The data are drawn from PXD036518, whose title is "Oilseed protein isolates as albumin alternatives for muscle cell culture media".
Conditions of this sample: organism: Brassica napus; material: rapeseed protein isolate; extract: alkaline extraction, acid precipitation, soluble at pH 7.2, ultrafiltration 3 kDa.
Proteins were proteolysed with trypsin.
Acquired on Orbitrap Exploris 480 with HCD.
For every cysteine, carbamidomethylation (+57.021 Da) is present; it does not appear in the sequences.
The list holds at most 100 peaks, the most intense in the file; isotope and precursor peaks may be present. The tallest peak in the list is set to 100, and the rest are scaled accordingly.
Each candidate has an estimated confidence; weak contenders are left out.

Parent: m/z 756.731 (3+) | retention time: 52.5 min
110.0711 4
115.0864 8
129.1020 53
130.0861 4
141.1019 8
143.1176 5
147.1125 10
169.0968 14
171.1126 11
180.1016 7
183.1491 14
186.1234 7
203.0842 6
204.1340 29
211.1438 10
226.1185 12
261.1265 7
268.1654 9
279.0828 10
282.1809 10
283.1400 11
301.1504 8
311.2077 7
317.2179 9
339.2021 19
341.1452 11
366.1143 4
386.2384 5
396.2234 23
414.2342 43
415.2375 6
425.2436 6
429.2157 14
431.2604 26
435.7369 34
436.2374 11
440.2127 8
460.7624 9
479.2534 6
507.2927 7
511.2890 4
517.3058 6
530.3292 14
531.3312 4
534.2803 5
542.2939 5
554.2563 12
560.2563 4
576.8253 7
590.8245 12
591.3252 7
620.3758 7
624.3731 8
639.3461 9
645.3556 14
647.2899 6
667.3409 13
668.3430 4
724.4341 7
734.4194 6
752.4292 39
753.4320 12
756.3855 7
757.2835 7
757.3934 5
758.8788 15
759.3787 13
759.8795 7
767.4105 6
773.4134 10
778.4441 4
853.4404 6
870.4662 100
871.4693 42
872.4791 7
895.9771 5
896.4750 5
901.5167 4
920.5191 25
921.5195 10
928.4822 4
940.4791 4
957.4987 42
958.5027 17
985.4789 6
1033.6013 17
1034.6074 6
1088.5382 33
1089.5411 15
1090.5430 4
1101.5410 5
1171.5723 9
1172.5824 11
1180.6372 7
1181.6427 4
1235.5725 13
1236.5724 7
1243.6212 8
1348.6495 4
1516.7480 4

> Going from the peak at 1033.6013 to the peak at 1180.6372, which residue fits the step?
With a residue mass of 147.0354, methionine (M) with oxidation matches the gap of 147.0359.

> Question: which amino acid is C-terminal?
It is lysine (K).

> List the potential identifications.
GDKLPLGAPALM[+15.9949]MSPQDVNIGK, 99%

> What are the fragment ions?
129.1020: y1-H2O; 130.0861: y1-NH3; 141.1019: int(AP-CO); 147.1125: y1; 169.0968: int(AP); 183.1491: int(LP-CO); 186.1234: y2-H2O; 204.1340: y2; 211.1438: int(LP); 226.1185: int(PQ); 261.1265: int(LM[+15.9949]); 268.1654: int(PLG); 279.0828: int(M[+15.9949]M); 282.1809: int(PAL); 283.1400: b3-H2O; 301.1504: b3; 317.2179: y3; 339.2021: int(PLGA); 341.1452: int(PQD); 366.1143: int(M[+15.9949]MS); 386.2384: a4; 396.2234: b4-H2O; 414.2342: b4; 415.2375: b4 iso1; 425.2436: b9 2+; 429.2157: int(PALM[+15.9949]); 431.2604: y4; 435.7369: y8 2+; 436.2374: y8 2+ iso1; 440.2127: int(PQDV); 460.7624: b10 2+; 479.2534: y9 2+; 507.2927: int(PLGAPA); 511.2890: b5; 517.3058: b11 2+; 530.3292: y5; 531.3312: y5 iso1; 554.2563: int(PQDVN); 560.2563: int(PALM[+15.9949]M); 590.8245: b12 2+; 591.3252: b12 2+ iso1; 624.3731: b6; 645.3556: y6; 647.2899: int(PALM[+15.9949]MS); 667.3409: int(PQDVNI); 668.3430: int(PQDVNI) iso1; 724.4341: a8; 734.4194: b8-H2O; 752.4292: b8; 753.4320: b8 iso1; 758.8788: y14 2+; 759.3787: y14 2+ iso1; 759.8795: y14 2+ iso2; 773.4134: y7; 853.4404: y8-NH3; 870.4662: y8; 871.4693: y8 iso1; 872.4791: y8 iso2; 920.5191: b10; 921.5195: b10 iso1; 940.4791: y9-NH3; 957.4987: y9; 958.5027: y9 iso1; 1033.6013: b11; 1034.6074: b11 iso1; 1088.5382: y10; 1089.5411: y10 iso1; 1171.5723: y11-CH4SO; 1180.6372: b12; 1181.6427: b12 iso1; 1235.5725: y11; 1236.5724: y11 iso1; 1348.6495: y12; 1516.7480: y14
Probable co-eluting peptide: VAVAADEFSVTYIK (2+, m/z 756.90): 171.1126: b2; 1090.5430: b11; 1101.5410: y9; 1172.5824: y10; 1243.6212: y11